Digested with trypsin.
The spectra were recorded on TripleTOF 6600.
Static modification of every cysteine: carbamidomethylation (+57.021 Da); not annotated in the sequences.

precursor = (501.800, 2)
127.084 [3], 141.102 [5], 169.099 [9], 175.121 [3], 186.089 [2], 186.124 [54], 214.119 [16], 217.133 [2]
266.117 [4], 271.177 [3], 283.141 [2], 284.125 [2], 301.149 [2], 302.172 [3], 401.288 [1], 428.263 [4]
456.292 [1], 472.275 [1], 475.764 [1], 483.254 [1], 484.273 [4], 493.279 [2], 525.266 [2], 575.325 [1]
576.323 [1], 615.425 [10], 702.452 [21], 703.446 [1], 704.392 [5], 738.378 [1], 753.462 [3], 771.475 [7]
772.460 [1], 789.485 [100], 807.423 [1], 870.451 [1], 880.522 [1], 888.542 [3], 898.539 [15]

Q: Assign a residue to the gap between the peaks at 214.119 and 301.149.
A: With a residue mass of 87.032, serine (S) matches the gap of 87.030.

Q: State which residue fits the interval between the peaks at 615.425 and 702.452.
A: The gap is 87.027, which matches serine (S), residue mass 87.032.

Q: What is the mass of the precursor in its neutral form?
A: M = (m/z − 1.00728) × 2 = 1001.585 Da.

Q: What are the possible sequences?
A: NVSSLTILR
How sure: 99%

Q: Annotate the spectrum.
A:
789.485 → y7+
186.124 → a2+
702.452 → y6+
214.119 → b2+
615.425 → y5+
771.475 → y7-H2O+
175.121 → y1+
271.177 → y2-NH3+
302.172 → int(SLT)
888.542 → y8+
493.279 → prec-NH3++
283.141 → b3-H2O+
284.125 → b3-NH3+
301.149 → b3+
401.288 → y3+
483.254 → b5-H2O+
772.460 → y7-NH3+

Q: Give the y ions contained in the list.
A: y1, y3, y5, y6, y7 and y8.

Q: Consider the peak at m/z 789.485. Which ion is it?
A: The peak at m/z 789.485 comes from y7+, that is, the last 7 residues (SSLTILR), charge 1+.

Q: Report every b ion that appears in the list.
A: b2 and b3.